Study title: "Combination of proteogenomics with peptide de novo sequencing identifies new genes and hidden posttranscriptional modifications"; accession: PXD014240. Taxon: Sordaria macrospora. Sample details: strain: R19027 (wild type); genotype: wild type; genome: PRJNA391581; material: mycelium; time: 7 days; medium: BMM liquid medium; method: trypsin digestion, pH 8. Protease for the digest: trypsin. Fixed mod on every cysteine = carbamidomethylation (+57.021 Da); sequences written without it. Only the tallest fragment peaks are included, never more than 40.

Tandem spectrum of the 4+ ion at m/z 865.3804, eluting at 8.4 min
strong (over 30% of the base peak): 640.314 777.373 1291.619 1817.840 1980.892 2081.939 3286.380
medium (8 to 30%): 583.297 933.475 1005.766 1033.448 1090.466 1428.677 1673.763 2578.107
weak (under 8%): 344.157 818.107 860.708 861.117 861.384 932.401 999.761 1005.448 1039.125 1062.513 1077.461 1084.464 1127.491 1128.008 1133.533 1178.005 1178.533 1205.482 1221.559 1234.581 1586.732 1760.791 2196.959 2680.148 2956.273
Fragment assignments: 583.297 [y5], 640.314 [y6], 777.373 [y7], 933.475 [y9], 1062.513 [y10], 1133.533 [y11], 1234.581 [y12], 1291.619 [y13], 1428.677 [y14], 1586.732 [y16], 1673.763 [y17], 1760.791 [y18], 1817.840 [y19], 1980.892 [y20], 2081.939 [y21], 2196.959 [y22], 1127.491 [y23++], 1178.005 [y24++], 1221.559 [y25++], 2680.148 [y27], 1005.448 [y30+++], 1039.125 [y31+++], 3286.380 [y33], 344.157 [b4], 1084.464 [b22++], 1090.466 [y22-NH3++], 2956.273 [b31-NH3], 861.117 [p-NH3++++]
Interpretation: TAGNTGYNTHSTGN(deam)TYGSSGTHGTAEGVHGPHSSR [moderate] / TAGNTGYN(deam)THSTGNTYGSSGTHGTAEGVHGPHSSR [very low]
The site of the modification is ambiguous.
Neutral mass: 3457.492 Da